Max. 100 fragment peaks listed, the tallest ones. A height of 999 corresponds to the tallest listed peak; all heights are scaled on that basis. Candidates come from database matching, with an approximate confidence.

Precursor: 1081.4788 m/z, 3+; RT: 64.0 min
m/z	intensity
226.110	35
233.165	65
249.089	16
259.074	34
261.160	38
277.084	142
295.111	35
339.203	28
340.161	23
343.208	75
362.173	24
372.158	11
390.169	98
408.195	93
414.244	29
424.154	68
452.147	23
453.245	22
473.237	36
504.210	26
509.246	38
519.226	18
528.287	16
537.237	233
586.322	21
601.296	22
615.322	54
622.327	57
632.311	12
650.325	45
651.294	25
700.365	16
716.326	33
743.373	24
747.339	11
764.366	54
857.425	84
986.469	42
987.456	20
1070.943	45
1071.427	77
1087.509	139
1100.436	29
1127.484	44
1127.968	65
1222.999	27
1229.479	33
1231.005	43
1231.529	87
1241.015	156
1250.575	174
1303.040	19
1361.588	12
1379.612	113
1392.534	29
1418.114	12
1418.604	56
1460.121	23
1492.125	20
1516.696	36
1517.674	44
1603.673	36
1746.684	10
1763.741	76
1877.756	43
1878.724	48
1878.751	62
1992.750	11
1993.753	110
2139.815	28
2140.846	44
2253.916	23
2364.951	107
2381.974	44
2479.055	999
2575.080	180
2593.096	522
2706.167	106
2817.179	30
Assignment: LFM(ox)EINPQLFDDC(cam)SHEYTENQSNAPAR
Estimated probability: 0.99
Other candidates: n/a
Modified residues: oxidation on M3 and carbamidomethylation on C13; Chemical formula: C138H204N38O49S2; Error: +2.0 ppm; Species: Sordaria macrospora; Measured neutral mass: 3241.415 Da
Ions assigned: 2479.06 = y21; 2593.10 = y22; 537.24 = b4; 2575.08 = y22-H2O; 1250.58 = y11; 277.08 = M(ox)E internal; 1087.51 = y10; 1379.61 = y12; 2364.95 = y20-NH3; 2706.17 = y23; 390.17 = M(ox)EI internal; 408.20 = b3; 1231.53 = y21-NH3^2+; 857.43 = y8; 1763.74 = y15; 343.21 = y3; 424.15 = FM(ox)E internal; 233.17 = a2; 1878.75 = y16; 622.33 = a5; 615.32 = y6; 764.37 = b6; 650.33 = b5; 1070.94 = y18^2+; 1127.48 = y19^2+; 2381.97 = y20; 2140.85 = y18; 1231.01 = y21-H2O^2+; 986.47 = y9; 261.16 = b2; 509.25 = a4; 1516.70 = y13; 473.24 = b4-CH4SO; 295.11 = FM(ox) internal; 259.07 = M(ox)E-H2O internal; 716.33 = PQLFDD internal; 2817.18 = y24-H2O; 414.24 = y4; 339.20 = PQL internal; 504.21 = M(ox)EIN internal; 743.37 = y7; 2253.92 = y19; 340.16 = NPQ internal; 601.30 = PQLFD internal; 453.25 = INPQ internal; 586.32 = b5-CH4SO; 519.23 = b4-H2O; 249.09 = M(ox)E-CO internal; 700.37 = b6-CH4SO; 528.29 = y5; 1418.11 = y24^2+; 1361.59 = y12-H2O; 632.31 = b5-H2O; 747.34 = b6-NH3; 372.16 = M(ox)EI-H2O internal; 1746.68 = y15-NH3

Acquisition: Source organism: Sordaria macrospora. Recorded for this sample: strain: R19027 (wild type); genotype: wild type; genome: PRJNA391581; material: mycelium; time: 7 days; medium: BMM liquid medium; method: trypsin digestion, pH 8. Proteolysis: trypsin.